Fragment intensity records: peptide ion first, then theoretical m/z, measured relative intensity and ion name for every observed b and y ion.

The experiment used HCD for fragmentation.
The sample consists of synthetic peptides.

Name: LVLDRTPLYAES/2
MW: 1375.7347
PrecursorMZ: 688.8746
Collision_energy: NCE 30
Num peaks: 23
106.050 12 y1
213.160 58 b2
235.092 18 y2
306.130 13 y3
326.244 4 b3
398.240 4 b7 2+
454.782 10 b8 2+
469.193 8 y4
536.313 27 b9 2+
571.832 20 b10 2+
597.372 15 b5
636.353 6 b11 2+
679.330 12 y6
698.420 23 b6
795.472 7 b7
908.556 100 b8
936.479 7 y8
1051.505 14 y9
1071.620 86 b9
1142.657 79 b10
1164.589 62 y10
1263.658 3 y11
1271.699 3 b11

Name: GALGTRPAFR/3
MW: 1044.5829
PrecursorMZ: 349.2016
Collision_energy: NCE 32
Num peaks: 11
129.066 8 b2
175.119 18 y1
245.642 3 y4 2+
322.187 2 y2
323.693 2 y5 2+
374.217 7 y6 2+
393.224 3 y3
402.727 100 y7 2+
459.269 57 y8 2+
490.277 43 y4
494.788 1 y9 2+

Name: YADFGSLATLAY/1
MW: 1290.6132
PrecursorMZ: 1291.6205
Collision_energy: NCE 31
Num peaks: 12
182.081 3 y1
235.108 41 b2
253.118 12 y2
350.135 100 b3
366.202 4 y3
497.203 14 b4
554.225 31 b5
641.257 47 b6
754.341 67 b7
825.378 40 b8
926.425 22 b9
1039.510 6 b10

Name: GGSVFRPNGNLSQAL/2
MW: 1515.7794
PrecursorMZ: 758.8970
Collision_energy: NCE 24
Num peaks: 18
132.102 12 y1
203.139 22 y2
301.151 7 b4
331.198 19 y3
418.230 7 y4
531.314 7 y5
550.286 27 b11 2+
593.802 19 b12 2+
604.320 36 b6
657.831 29 b13 2+
693.350 100 b14 2+
913.474 13 y9
986.480 20 b10
1069.575 9 y10
1099.564 47 b11
1186.596 31 b12
1216.643 11 y11
1314.655 15 b13